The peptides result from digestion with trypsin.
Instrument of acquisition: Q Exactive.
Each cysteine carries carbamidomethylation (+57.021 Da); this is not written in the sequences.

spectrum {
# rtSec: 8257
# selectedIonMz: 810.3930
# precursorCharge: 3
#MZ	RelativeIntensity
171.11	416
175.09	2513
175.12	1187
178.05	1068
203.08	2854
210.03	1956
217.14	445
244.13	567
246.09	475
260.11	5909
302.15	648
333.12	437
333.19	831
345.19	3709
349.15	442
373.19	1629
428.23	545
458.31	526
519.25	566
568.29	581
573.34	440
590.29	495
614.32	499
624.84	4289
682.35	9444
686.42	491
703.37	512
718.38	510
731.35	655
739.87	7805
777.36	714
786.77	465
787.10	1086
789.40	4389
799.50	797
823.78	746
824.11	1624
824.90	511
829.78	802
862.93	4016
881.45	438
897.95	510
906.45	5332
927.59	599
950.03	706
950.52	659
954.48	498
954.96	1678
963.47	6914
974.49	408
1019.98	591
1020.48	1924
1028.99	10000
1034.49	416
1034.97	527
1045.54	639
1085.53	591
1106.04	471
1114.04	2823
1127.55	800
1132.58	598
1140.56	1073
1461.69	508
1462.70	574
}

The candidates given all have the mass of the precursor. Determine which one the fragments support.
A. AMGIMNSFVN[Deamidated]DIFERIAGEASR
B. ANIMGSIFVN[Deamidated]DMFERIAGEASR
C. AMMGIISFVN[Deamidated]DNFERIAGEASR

Selected: A, AMGIMNSFVN[Deamidated]DIFERIAGEASR. Matches (b and y ions) = 19 for A, 6 for B and 9 for C.

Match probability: 99%
Marked peaks:
* 171.11 = int GI
* 175.09 = a2
* 175.12 = y1
* 203.08 = b2
* 246.09 = int MN
* 260.11 = b3
* 302.15 = int MGI
* 333.12 = int MNS
* 333.19 = y3
* 345.19 = a4
* 349.15 = int NSF
* 373.19 = b4
* 519.25 = y5
* 568.29 = y10(2+)
* 590.29 = y6
* 624.84 = y11(2+)
* 682.35 = y12(2+)
* 703.37 = y7
* 731.35 = y13-NH3(2+)
* 739.87 = y13(2+)
* 789.40 = y14(2+)
* 862.93 = y15(2+)
* 906.45 = y16(2+)
* 954.96 = y17-NH3(2+)
* 963.47 = y17(2+)
* 1019.98 = y18-H2O(2+)
* 1020.48 = y18-NH3(2+)
* 1028.99 = y18(2+)
* 1085.53 = y19(2+)
* 1114.04 = y20(2+)
* 1461.69 = y13-NH3
* 1462.70 = y13-NH3+i